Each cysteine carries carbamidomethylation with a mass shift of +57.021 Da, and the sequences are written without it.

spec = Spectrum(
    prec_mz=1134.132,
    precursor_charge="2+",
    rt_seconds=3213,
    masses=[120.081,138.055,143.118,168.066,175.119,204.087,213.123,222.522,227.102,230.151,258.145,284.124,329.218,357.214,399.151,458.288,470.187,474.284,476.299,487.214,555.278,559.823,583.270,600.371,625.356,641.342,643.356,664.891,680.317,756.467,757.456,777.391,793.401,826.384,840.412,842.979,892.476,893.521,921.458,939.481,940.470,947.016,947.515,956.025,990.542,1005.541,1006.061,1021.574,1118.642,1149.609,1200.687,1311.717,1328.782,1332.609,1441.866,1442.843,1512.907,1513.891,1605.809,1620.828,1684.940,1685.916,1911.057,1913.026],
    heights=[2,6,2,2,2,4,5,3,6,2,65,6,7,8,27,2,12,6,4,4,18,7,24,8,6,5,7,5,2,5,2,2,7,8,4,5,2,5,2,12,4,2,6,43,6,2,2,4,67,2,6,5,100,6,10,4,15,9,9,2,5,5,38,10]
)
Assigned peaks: 600.371 = y6, 756.467 = y7, 893.521 = y8, 1021.574 = y10, 1118.642 = y11, 559.823 = y11++, 1328.782 = y13, 664.891 = y13++, 1441.866 = y14, 1512.907 = y15, 1684.940 = y17, 842.979 = y17++, 1911.057 = y19, 956.025 = y19++, 1005.541 = y20++, 258.145 = b3, 357.214 = b4, 826.384 = b9, 939.481 = b10, 1149.609 = b12, 329.218 = y3-H2O, 947.016 = y19-H2O++, 947.515 = y19-NH3++, 921.458 = b10-H2O, 230.151 = a3, 227.102 = internal PE, 284.124 = internal PEG, 399.151 = internal PEGD, 470.187 = internal PEGDA, 583.270 = internal PEGDAL
Top candidate: SGLVPEGDALPIPGAHRPGVVTK
Conf.: almost certain, 99%
Competing matches: nothing close
Mods: none | Molecular formula: C101H167N29O30 | Intensity explained: 75% | Source protein: Cytosolic 10-formyltetrahydrofolate dehydrogenase (ALDH1L1, O75891) | Location: 252-274 | Species: Homo sapiens | Measured neutral mass: 2266.249 Da | Order not shown by the fragments: S1-L3, P5-E6, G7-D8, P11-I12, G14-A15, P18-K23

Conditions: The sample was obtained from Homo sapiens. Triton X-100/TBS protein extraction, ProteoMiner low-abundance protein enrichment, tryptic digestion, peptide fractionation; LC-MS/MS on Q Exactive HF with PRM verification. Recorded for this sample: material: liver tissue; method: LC-MS/MS, Q Exactive HF. Fragmentation method: HCD.